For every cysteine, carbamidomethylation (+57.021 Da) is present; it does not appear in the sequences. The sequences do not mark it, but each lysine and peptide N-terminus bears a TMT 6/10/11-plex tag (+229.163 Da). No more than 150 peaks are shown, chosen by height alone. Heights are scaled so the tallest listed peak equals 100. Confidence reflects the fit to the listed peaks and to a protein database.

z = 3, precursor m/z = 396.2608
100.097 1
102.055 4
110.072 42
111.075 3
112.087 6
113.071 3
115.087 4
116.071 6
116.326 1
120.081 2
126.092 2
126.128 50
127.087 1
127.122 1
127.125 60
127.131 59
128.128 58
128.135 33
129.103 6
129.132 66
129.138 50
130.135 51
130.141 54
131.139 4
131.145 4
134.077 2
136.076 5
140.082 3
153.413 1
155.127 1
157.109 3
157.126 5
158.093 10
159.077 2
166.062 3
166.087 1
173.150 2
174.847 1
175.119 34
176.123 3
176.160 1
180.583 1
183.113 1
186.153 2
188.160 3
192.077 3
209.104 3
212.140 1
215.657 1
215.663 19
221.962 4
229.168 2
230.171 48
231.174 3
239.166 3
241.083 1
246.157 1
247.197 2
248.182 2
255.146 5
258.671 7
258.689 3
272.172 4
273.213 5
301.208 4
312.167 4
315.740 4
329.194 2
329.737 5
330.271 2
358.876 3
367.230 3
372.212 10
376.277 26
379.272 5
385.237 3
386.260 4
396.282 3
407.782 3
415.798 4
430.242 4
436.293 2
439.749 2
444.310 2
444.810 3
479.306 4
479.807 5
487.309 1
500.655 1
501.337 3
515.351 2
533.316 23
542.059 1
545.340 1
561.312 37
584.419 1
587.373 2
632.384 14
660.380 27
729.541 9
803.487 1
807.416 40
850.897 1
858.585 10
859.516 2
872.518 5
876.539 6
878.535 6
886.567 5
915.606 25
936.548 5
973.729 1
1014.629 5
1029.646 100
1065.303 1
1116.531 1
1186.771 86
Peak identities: y1 +R 175.119 | y2 +P 272.172 | y3 +G 329.194 | y4 +T 430.242 | y6 +KV 886.567 | b1 +A 301.208 | b2²⁺ +K 329.737 | b3²⁺ +V 379.272 | b4 +T 858.585 | b5 +G 915.606 | y1-H2O 157.109 | y1-NH3 158.093 | y2-NH3 255.146 | y3-NH3 312.167 | a1 273.213 | a3 729.541 | precursor 1186.771 | imm. R-NH3 112.087 | intact tag 230.171 | reporter 126.128 | reporter 127.122 | reporter 127.125 | reporter 127.131 | reporter 128.128 | reporter 128.135 | reporter 129.132 | reporter 129.138 | reporter 130.135 | reporter 130.141 | reporter 131.139 | reporter 131.145 | y1 isotope 176.123 | intact tag isotope 231.174
Possible identities:
1. AKVTGPR, probability 99%
Modified residues: only the fixed ones | Monoisotopic mass: 1185.7599 Da | Error: +0.5 ppm | Bond coverage: 6 of 6 | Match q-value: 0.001

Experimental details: organism=Homo sapiens. Conditions of this sample: strain: iPSC line with NKX2-1 GFP and SFTPC tdTomato reporters; material: iPSC-derived alveolar epithelial type 2 cells; genotype: doxycycline-inducible KRAS G12D in AAVS1; extract: whole proteome; tmt mix: doxycycline vs vehicle. The protein sample was treated with trypsin for digestion. Analysis was carried out on Q Exactive HF-X. Fragment m/z values are singly charged equivalents where a charge could be assigned, and as recorded otherwise.